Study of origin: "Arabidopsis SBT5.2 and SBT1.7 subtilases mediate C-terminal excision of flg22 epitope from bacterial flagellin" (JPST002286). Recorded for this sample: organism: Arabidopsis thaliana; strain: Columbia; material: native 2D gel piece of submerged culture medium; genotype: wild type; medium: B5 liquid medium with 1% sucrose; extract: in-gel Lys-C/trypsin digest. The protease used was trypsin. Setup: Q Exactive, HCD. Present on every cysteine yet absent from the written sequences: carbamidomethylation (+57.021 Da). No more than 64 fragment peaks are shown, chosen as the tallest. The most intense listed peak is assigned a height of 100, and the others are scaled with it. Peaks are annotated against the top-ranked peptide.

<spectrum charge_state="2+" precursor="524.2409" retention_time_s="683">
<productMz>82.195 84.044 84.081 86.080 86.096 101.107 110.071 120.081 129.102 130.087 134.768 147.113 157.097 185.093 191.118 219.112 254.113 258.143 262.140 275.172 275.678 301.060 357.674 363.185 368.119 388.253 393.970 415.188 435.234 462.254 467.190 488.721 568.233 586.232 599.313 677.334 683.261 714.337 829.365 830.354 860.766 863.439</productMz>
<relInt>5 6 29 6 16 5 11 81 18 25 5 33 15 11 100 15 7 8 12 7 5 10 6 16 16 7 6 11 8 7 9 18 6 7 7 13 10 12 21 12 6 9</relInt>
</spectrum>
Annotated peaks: 191.118 a(2), 120.081 F immonium, 147.113 y(1), 84.081 K-NH3 immonium, 130.087 y(1)-NH3, 829.365 y(7), 129.102 y(1)-H2O, 488.721 y(8)++, 363.185 y(3), 368.119 int DDH, 219.112 b(2), 714.337 y(6), 262.140 y(2), 415.188 y(7)++, 110.071 H immonium, 467.190 int DDHV, 599.313 y(5), 462.254 y(4), 586.232 b(5), 357.674 y(6)++, 101.107 K immonium
Putative peptide: AFDDHVTDK
ID confidence: 99%
Alternatives: none
Modified residues: none
Precursor error: +0.3 ppm
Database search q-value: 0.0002
Neutral mass: 1046.467 Da